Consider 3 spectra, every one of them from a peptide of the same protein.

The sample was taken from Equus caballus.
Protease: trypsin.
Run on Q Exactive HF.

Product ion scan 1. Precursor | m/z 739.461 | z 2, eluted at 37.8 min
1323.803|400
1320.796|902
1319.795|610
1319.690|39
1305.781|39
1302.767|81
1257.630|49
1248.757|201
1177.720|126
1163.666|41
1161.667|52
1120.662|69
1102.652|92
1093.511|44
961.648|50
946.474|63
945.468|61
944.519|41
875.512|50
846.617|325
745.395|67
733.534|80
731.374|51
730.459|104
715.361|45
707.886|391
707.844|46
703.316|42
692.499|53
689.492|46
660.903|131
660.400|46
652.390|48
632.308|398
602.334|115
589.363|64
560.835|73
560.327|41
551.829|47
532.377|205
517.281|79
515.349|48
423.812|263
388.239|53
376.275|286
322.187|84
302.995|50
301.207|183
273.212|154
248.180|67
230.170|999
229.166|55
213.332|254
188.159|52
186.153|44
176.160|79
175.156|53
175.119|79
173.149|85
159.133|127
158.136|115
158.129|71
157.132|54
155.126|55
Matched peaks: 230.170 [cleaved tag], 273.212 [a1], 301.207 [b1], 376.275 [y1], 388.239 [b2], 517.281 [b3], 551.829 [b6(2+)], 589.363 [y6(2+)], 632.308 [b4], 730.459 [prec-H2O(2+)], 733.534 [y2], 745.395 [b5], 846.617 [y3], 961.648 [y4], 1102.652 [b6], 1177.720 [y6]
Suggested sequence: [TMT6plex]-ASEDLK[TMT6plex]K[TMT6plex]
Assignment confidence: 0.99

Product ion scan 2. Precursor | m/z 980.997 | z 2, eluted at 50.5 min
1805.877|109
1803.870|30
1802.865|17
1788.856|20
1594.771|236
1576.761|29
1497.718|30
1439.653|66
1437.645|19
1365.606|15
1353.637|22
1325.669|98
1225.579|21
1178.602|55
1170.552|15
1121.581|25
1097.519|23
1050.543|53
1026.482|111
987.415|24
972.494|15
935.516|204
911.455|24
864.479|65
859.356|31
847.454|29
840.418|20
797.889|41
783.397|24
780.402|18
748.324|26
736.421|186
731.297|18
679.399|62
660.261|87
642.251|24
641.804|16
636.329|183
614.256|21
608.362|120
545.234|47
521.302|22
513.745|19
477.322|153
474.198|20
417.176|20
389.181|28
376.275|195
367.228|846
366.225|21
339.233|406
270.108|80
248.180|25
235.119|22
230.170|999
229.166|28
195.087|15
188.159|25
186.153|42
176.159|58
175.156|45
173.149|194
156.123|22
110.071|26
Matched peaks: 110.071 [Imm-H], 230.170 [cleaved tag], 270.108 [internal-PGD], 339.233 [a1], 367.228 [b1], 376.275 [y1], 417.176 [internal-PGDF], 474.198 [internal-PGDFG], 477.322 [y2], 513.745 [b8(2+)], 521.302 [b3], 545.234 [internal-PGDFGA], 608.362 [y3], 636.329 [b4], 641.804 [b11(2+)], 679.399 [y4], 736.421 [y5], 783.397 [b5], 797.889 [y14(2+)], 840.418 [b6], 847.454 [y6-NH3], 864.479 [y6], 911.455 [b7], 935.516 [y7], 972.494 [prec-NH3(2+)], 1026.482 [b8], 1050.543 [y8], 1097.519 [b9], 1121.581 [y9], 1178.602 [y10], 1225.579 [b10], 1325.669 [y11], 1353.637 [b12], 1497.718 [y13], 1576.761 [y14-H2O], 1594.771 [y14]
Suggested sequence: [TMT6plex]-HPGDFGADAQGAMTK[TMT6plex]
Assignment confidence: 0.99

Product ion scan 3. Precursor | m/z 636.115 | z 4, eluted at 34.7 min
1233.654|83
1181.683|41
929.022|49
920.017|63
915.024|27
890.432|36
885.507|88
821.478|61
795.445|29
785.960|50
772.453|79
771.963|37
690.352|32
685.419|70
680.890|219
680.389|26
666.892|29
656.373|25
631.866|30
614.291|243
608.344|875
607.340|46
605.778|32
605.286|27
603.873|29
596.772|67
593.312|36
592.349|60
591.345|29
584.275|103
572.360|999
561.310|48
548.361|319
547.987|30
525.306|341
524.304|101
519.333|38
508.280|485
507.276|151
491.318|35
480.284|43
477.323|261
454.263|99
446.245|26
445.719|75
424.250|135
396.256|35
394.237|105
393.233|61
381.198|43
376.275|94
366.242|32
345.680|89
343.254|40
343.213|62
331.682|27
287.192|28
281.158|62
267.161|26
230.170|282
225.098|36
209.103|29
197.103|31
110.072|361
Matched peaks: 110.072 [Imm-H], 230.170 [cleaved tag], 281.158 [b3(2+)], 287.192 [b1], 343.213 [y4(2+)], 345.680 [b4(2+)], 376.275 [y1], 381.198 [b5(2+)], 396.256 [a2], 424.250 [b2], 445.719 [b6(2+)], 454.263 [b8(3+)], 477.323 [y2], 524.304 [b10(3+)], 547.987 [b11(3+)], 548.361 [y3], 561.310 [b3], 591.345 [y9(2+)], 631.866 [prec-NH3(4+)], 680.890 [b8(2+)], 685.419 [y4], 690.352 [b4], 772.453 [y5], 785.960 [b10(2+)], 821.478 [b11(2+)], 885.507 [b12(2+)], 890.432 [b6], 920.017 [b13-H2O(2+)], 929.022 [b13(2+)], 1181.683 [y9]
Suggested sequence: [TMT6plex]-GHHEAELK[TMT6plex]PLAQSHATK[TMT6plex]
Assignment confidence: 0.99

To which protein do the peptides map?
Myoglobin (MB, P68082).

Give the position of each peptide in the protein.
ASEDLKK (58-64), GHHEAELKPLAQSHATK (81-97), HPGDFGADAQGAMTK (120-134).

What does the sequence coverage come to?
The coverage comes to 39 of 154 residues, or 25%.